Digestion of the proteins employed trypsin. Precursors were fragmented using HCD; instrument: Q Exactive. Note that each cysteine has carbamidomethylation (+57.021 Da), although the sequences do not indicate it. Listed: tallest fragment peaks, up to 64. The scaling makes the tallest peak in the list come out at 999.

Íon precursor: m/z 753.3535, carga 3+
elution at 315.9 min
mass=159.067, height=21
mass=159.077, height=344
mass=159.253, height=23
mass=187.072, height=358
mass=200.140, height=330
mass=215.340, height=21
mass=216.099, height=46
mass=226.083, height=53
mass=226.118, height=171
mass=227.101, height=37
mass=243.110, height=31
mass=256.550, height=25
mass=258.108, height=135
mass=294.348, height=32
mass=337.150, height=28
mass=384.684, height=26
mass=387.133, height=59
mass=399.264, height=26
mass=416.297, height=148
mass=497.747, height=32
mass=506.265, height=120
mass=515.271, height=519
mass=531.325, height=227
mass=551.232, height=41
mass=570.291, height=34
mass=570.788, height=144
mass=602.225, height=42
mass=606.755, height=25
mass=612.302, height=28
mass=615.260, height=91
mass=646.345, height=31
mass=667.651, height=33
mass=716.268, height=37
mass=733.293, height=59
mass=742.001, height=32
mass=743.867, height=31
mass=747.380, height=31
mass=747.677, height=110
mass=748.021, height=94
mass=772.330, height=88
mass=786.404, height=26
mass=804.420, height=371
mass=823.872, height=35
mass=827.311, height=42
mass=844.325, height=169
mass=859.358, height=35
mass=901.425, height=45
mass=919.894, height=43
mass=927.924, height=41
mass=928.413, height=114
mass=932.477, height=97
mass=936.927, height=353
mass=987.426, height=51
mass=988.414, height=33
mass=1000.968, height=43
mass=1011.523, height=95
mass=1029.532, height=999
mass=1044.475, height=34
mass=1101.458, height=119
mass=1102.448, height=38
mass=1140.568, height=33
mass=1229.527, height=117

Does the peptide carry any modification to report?
The answer is no.

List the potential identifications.
DAAKPECSQNQPQGTDDRLK [99%]

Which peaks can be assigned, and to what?
159.077 a2 | 187.072 b2 | 200.140 y3-NH3++ | 216.099 int. SQ | 226.118 int. QP | 227.101 int. PE | 243.110 int. QN | 258.108 b3 | 387.133 int. PEC | 399.264 y3-NH3 | 416.297 y3 | 506.265 y9-H2O++ | 515.271 y9++ | 531.325 y4 | 551.232 b10++ | 570.291 y10-H2O++ | 570.788 y10-NH3++ | 602.225 int. PECSQ | 606.755 b11-NH3++ | 612.302 b6 | 615.260 b11++ | 646.345 y5 | 667.651 y17+++ | 716.268 int. PECSQN | 743.867 y13++ | 747.677 precursor-NH3+++ | 772.330 b7 | 786.404 y7-H2O | 804.420 y7 | 823.872 y14++ | 859.358 b8 | 927.924 y16-H2O++ | 928.413 y16-NH3++ | 932.477 y8 | 936.927 y16++ | 987.426 b9 | 1000.968 y17++ | 1011.523 y9-H2O | 1029.532 y9 | 1101.458 b10 | 1140.568 y10-NH3 | 1229.527 b11